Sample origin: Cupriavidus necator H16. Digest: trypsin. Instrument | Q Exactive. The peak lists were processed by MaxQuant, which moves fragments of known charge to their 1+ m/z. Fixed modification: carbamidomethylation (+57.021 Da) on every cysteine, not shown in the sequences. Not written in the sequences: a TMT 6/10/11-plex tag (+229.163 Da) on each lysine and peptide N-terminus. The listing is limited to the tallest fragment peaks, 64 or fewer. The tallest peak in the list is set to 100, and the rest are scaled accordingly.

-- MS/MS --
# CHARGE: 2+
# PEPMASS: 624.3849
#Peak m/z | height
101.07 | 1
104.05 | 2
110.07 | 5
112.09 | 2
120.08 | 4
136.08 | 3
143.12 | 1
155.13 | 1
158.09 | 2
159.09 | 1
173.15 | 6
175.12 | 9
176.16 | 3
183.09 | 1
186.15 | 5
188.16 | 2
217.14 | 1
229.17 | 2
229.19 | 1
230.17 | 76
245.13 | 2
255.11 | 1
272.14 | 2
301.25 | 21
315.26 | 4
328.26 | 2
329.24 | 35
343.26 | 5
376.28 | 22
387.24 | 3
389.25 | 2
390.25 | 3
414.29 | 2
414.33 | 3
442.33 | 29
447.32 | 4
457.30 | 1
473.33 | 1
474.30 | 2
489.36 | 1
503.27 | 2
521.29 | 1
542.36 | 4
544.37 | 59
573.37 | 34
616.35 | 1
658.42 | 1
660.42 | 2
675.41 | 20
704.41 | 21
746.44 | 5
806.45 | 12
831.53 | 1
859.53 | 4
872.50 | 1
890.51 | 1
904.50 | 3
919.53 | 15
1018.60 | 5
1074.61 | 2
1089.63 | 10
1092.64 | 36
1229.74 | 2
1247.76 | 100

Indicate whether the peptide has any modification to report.
No modification to report.

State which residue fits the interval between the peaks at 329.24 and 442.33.
Delta = 113.09; match: leucine or isoleucine (L/I) (residue mass 113.08).

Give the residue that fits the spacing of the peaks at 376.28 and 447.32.
The distance between the peaks is 71.04, which fits the residue mass of alanine (A), 71.04.

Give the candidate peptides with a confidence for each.
1. VLMMPAK - very high, 99%

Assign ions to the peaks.
376.28 (y1), 447.32 (y2), 544.37 (y3), 675.41 (y4), 806.45 (y5), 919.53 (y6), 329.24 (b1), 442.33 (b2), 573.37 (b3), 704.41 (b4), 872.50 (b6), 301.25 (a1), 414.33 (a2), 1247.76 (precursor), 217.14 (internal LM-CO), 245.13 (internal LM), 104.05 (immonium M), 230.17 (whole tag)

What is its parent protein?
Small ribosomal subunit protein uS5 (rpsE, Q0K636), residues 100 to 106.

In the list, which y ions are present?
y1, y2, y3, y4, y5 and y6.

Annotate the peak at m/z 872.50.
m/z 872.50 is assigned as b6, that is, the first 6 residues (VLMMPA), charge 1+.